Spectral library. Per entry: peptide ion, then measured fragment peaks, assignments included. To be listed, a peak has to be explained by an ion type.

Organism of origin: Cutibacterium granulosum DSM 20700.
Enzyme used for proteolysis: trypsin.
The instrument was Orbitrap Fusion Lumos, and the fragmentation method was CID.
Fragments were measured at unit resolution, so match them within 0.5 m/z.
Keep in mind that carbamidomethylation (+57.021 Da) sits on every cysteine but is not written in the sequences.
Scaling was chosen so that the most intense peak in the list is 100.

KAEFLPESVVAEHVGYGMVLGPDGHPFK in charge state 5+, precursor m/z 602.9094
391.22 = 8 = y3
399.43 = 9 = y7²⁺ or b7-H2O²⁺
427.97 = 32 = y8²⁺
476.25 = 28 = b4
484.44 = 19 = y9²⁺
492.36 = 20 = y14³⁺ or b9-H2O²⁺
501.32 = 8 = b9²⁺
551.15 = 8 = b10²⁺
585.30 = 11 = y5
589.35 = 100 = b5
590.43 = 39 = b5 13C
637.82 = 11 = y18³⁺
671.00 = 62 = y19³⁺
719.81 = 17 = b20³⁺ or b13²⁺
815.47 = 11 = b7
854.40 = 15 = y8
Conf.: confident, 99%

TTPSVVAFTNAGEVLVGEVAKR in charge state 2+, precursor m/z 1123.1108
659.40 = 42 = y6
660.26 = 15 = y6 13C
930.10 = 24 = y18²⁺
1022.21 = 100 = y20²⁺
1156.81 = 67 = y11
1341.72 = 25 = y13
1442.85 = 42 = y14
1443.91 = 34 = y14 13C
1589.95 = 45 = y15
1660.95 = 46 = y16
1661.97 = 34 = y16 13C
1760.05 = 16 = y17
Conf.: confident, 99%